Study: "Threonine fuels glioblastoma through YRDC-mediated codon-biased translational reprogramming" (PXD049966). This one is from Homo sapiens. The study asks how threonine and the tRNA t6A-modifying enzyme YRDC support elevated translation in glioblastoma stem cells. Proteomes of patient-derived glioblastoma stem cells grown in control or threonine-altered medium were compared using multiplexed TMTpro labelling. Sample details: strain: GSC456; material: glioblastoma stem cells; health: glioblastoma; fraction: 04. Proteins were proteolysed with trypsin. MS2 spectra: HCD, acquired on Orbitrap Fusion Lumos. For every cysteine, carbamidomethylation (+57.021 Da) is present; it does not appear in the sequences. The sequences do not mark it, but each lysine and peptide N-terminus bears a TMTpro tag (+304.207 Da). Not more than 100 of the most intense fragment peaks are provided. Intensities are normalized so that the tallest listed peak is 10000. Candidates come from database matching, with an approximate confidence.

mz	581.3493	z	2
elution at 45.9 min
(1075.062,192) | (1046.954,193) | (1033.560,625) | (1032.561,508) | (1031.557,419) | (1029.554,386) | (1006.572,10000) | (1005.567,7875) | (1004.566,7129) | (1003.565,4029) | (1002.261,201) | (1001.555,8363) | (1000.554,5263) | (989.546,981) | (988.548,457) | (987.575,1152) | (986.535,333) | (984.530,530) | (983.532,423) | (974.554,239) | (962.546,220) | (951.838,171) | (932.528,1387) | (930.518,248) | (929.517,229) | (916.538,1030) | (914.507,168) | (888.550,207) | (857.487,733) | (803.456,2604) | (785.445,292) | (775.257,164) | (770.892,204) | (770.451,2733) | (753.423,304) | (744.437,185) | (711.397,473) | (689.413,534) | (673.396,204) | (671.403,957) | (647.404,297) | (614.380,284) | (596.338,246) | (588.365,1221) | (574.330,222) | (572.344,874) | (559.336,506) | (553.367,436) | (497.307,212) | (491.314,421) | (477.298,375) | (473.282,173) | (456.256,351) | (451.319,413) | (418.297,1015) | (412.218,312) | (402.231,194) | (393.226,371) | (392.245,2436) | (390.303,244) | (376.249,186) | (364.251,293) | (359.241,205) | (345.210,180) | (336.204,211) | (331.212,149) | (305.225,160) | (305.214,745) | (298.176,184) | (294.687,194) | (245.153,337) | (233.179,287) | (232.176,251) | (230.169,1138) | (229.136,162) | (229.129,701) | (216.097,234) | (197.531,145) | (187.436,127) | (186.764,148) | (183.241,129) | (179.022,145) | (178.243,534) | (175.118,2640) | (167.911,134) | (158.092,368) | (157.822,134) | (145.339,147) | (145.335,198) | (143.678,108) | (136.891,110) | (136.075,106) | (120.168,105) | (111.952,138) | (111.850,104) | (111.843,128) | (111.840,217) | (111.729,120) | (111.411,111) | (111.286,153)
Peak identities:
158.092	y1-17
175.118	y1
229.129	y2-17
298.176	PVT internal
305.214	intact tag
359.241	y3
364.251	a1
392.245	b1
412.218	PVTN internal
456.256	y4-17
473.282	y4
572.344	prec-18^2
574.330	y5
588.365	b3
596.338	PVTNIA internal
671.403	b4-18
673.396	y6
689.413	b4
753.423	y7-17
770.451	y7
785.445	b5-18
803.456	b5
888.550	a6
916.538	b6
987.575	b7
Proposed peptide: SPVTNIAR (firm)
Molecular formula: C44[13C]7H89N13[15N]2O15 | Cleavages seen: 7 of 7 | Residues whose order the peaks leave open: none